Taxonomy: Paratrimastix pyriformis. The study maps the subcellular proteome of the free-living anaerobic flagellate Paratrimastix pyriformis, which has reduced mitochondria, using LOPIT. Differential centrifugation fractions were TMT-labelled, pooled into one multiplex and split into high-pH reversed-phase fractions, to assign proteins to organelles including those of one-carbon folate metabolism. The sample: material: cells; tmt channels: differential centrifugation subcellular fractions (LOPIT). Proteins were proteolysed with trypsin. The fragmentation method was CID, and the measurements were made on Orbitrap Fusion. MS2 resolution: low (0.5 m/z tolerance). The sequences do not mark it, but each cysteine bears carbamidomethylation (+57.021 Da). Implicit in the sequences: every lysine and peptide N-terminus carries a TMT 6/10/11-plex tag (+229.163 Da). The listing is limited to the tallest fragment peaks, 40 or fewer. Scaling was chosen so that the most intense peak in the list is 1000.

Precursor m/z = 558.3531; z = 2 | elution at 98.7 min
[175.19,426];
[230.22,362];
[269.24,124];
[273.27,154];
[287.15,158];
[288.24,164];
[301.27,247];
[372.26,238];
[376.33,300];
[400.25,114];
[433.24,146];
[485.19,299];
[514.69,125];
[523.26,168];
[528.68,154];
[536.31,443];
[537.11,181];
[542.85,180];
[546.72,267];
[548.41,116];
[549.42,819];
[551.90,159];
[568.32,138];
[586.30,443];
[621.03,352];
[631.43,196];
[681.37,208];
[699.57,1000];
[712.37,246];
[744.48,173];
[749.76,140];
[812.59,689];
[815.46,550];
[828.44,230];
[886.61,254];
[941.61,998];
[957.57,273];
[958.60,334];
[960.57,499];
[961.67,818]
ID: AALTLLER (confidence 99%)
Share of listed intensity explained: 49%
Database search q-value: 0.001
Protein: 60S ribosomal protein L5 (PAPYR_5505, A0ABQ8UHN3)
Observed mass: 1114.692 Da
Order taken from the database: none
Explained peaks: 699.57 [b5], 941.61 [b7], 549.42 [parent-18^2], 812.59 [b6], 815.46 [y7], 586.30 [b4], 175.19 [y1], 301.27 [b1], 372.26 [b2], 631.43 [y5], 744.48 [y6], 287.15 [y2-17], 273.27 [a1], 568.32 [b4-18], 400.25 [y3-17]